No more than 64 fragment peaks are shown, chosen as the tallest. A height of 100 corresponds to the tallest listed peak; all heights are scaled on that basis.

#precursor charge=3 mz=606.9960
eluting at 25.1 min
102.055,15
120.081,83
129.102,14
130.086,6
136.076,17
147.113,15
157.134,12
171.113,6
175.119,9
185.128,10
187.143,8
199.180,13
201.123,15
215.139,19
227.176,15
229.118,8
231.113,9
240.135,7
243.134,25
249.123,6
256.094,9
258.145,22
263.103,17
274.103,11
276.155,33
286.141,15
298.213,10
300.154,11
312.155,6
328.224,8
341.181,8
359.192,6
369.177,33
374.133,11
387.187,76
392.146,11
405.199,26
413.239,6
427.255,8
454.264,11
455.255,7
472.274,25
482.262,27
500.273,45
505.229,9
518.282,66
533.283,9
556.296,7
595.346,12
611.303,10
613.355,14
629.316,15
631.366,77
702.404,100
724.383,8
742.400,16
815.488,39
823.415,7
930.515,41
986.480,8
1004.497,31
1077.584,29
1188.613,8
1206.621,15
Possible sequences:
1) IGDTIIEFDLALLEEK (99%)
Modified residues: none
Chemical formula: C83H135N17O28
Calculated mass: 1817.9662 Da
Source protein: PTS system glucose-specific EIIA component (VC_0964, Q9KTD8)
Peaks accounted for:
- imm(E), 102.055
- imm(F), 120.081
- y_1-H2O, 129.102
- y_1-NH3, 130.086
- y_1, 147.113
- internal-LA-CO, 157.134
- b_2, 171.113
- internal-LA, 185.128
- internal-TI-CO, 187.143
- internal-II-CO, 199.180
- internal-DL-CO, 201.123
- internal-TI, 215.139
- internal-II, 227.176
- internal-DL, 229.118
- internal-IE, 243.134
- internal-GDT-H2O, 256.094
- a_3, 258.145
- internal-FD, 263.103
- internal-GDT, 274.103
- y_2, 276.155
- b_3, 286.141
- internal-LAL, 298.213
- internal-DLA, 300.154
- internal-TII, 328.224
- a_4, 359.192
- b_4-H2O, 369.177
- internal-EFD-H2O, 374.133
- b_4, 387.187
- internal-EFD, 392.146
- y_3, 405.199
- internal-DLAL, 413.239
- internal-ALLE, 427.255
- a_5, 472.274
- b_5-H2O, 482.262
- b_5, 500.273
- internal-IEFD, 505.229
- y_4, 518.282
- b_6-H2O, 595.346
- b_6, 613.355
- y_5, 631.366
- y_6, 702.404
- b_7-H2O, 724.383
- b_7, 742.400
- y_7, 815.488
- y_8, 930.515
- b_9-H2O, 986.480
- b_9, 1004.497
- y_9, 1077.584
- b_11, 1188.613
- y_10, 1206.621

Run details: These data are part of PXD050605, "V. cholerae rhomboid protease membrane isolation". The sample was obtained from Vibrio cholerae O1 biovar El Tor str. N16961. The sample: strain: N16961; material: membrane fraction; fraction: gel band 10. The proteins underwent trypsin digestion. What were the spectra measured on? Orbitrap Fusion Lumos.